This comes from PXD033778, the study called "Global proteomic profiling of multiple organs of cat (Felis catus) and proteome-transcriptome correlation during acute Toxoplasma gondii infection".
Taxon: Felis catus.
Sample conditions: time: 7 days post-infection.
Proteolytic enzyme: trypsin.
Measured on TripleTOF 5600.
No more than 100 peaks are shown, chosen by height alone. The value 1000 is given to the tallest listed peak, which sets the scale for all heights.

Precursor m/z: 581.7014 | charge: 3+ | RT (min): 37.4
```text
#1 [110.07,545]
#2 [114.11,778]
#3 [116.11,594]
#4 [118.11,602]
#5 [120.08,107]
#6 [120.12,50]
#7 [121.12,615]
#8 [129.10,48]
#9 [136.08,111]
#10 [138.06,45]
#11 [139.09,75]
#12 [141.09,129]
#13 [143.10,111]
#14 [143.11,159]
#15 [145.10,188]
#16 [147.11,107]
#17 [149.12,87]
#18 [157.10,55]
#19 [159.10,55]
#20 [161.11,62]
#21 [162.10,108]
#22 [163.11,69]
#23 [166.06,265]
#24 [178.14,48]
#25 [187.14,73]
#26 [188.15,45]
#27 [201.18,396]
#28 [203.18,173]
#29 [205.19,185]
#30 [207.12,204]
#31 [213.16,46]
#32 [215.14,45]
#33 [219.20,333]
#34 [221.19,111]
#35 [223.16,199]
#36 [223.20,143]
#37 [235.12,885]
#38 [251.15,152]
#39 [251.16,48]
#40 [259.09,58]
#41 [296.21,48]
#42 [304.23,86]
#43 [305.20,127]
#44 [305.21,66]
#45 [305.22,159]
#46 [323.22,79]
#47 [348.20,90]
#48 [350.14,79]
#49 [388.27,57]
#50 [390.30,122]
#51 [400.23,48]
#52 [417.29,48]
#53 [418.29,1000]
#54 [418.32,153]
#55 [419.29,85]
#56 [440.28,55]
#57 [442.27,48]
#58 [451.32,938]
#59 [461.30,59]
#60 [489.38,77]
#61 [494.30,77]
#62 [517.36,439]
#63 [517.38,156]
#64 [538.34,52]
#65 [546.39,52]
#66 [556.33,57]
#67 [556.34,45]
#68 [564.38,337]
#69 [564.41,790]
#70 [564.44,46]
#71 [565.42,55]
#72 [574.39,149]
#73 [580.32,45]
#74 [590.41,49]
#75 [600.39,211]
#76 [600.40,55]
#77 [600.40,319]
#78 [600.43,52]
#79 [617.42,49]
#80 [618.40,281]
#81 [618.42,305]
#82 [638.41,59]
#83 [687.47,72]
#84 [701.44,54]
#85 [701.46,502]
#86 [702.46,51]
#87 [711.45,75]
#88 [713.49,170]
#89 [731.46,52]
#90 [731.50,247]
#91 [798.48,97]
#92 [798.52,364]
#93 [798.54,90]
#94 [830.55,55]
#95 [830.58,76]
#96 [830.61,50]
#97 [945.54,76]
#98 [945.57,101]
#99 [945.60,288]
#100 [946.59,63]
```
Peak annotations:
110.07: Imm-H
114.11: tag reporter
116.11: tag reporter
118.11: tag reporter
120.12: tag reporter
121.12: tag reporter
207.12: internal-PH-CO
213.16: internal-IV
235.12: internal-PH
305.21: whole tag
350.14: internal-DPH
390.30: a1
418.29: b1
419.29: b1 isotope
451.32: y1
489.38: a2
517.36: b2
546.39: y2-H2O
564.41: y2
590.41: a3
600.40: b3-H2O
618.42: b3
701.46: y3
702.46: y3 isotope
713.49: b4-H2O
731.50: b4
798.52: y4
830.58: b5
945.60: b6
Leading candidate: (itraq8)-LVTIVDPHIK(itraq8) [99%]
Chemical formula: C67[13C]14H139N19[15N]2O20
Calculated mass: 1742.0916 Da
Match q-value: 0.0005
Protein match: Glucosidase II alpha subunit (GANAB, A0ABI8ARR4)
Position in protein: 463-472
Protein's organism: Felis catus
Order not fixed by the main ion series: none